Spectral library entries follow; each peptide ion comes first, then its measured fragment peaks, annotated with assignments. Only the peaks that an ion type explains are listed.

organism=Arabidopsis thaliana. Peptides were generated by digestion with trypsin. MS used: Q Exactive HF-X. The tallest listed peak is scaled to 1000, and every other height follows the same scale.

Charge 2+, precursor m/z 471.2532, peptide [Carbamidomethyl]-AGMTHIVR
m/z: 101.071 | RelativeIntensity: 1000 | ion: a1; m/z: 104.053 | RelativeIntensity: 168 | ion: imm(M); m/z: 110.072 | RelativeIntensity: 387 | ion: imm(H)
m/z: 129.066 | RelativeIntensity: 134 | ion: b1; m/z: 158.093 | RelativeIntensity: 361 | ion: a2; m/z: 175.119 | RelativeIntensity: 702 | ion: y1
m/z: 186.087 | RelativeIntensity: 863 | ion: b2; m/z: 262.669 | RelativeIntensity: 214 | ion: y4++; m/z: 274.187 | RelativeIntensity: 240 | ion: y2
m/z: 313.193 | RelativeIntensity: 194 | ion: y5++; m/z: 387.271 | RelativeIntensity: 302 | ion: y3; m/z: 407.224 | RelativeIntensity: 164 | ion: y7++
m/z: 524.331 | RelativeIntensity: 531 | ion: y4; m/z: 625.380 | RelativeIntensity: 610 | ion: y5; m/z: 756.419 | RelativeIntensity: 411 | ion: y6
m/z: 813.442 | RelativeIntensity: 703 | ion: y7
Conf.: very likely, 90%